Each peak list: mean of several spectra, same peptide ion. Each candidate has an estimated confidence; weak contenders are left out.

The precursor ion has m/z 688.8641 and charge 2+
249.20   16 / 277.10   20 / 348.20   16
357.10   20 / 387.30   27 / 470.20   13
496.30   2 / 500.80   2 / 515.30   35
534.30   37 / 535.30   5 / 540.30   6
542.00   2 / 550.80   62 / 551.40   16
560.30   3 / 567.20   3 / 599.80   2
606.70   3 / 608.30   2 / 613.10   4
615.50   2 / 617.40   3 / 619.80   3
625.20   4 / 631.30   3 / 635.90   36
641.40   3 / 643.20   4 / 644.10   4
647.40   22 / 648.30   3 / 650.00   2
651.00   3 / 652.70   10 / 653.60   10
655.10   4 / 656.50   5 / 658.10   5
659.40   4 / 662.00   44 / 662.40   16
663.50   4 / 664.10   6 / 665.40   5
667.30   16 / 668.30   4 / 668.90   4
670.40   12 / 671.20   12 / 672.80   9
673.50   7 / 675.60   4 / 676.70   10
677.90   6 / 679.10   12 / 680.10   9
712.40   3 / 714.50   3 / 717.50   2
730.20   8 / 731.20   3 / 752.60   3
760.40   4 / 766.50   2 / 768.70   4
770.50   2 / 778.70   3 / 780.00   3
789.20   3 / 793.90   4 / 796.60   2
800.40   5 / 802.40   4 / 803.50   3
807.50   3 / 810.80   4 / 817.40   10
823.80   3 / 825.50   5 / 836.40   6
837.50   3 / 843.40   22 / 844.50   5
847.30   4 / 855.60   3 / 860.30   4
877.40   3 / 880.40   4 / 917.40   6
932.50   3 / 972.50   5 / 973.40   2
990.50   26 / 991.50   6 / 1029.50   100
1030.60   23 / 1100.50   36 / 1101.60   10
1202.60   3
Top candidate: YLAPDGLLFPDR
Estimated probability: 99%
Formula: C65H97N15O18 | Bond coverage: 9 of 11 | Order not shown by the fragments: Y1-L2, P10-D11
Fragment assignments: 387.30 [y3], 534.30 [y4], 647.40 [y5], 760.40 [y6], 817.40 [y7], 932.50 [y8], 1029.50 [y9], 515.30 [y9²⁺], 1100.50 [y10], 550.80 [y10²⁺], 277.10 [b2], 348.20 [b3], 560.30 [b5], 617.40 [b6], 843.40 [b8], 990.50 [b9], 1202.60 [b11], 800.40 [y7-NH3], 712.40 [b7-H2O], 825.50 [b8-H2O], 972.50 [b9-H2O], 249.20 [a2], 535.30 [y4 13C], 648.30 [y5 13C], 844.50 [b8 13C], 973.40 [b9-H2O 13C], 991.50 [b9 13C], 1030.60 [y9 13C], 1101.60 [y10 13C]

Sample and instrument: The specimen is from Schizosaccharomyces pombe. The peptide ions were fragmented by CID. Fragment tolerance: 0.5 m/z.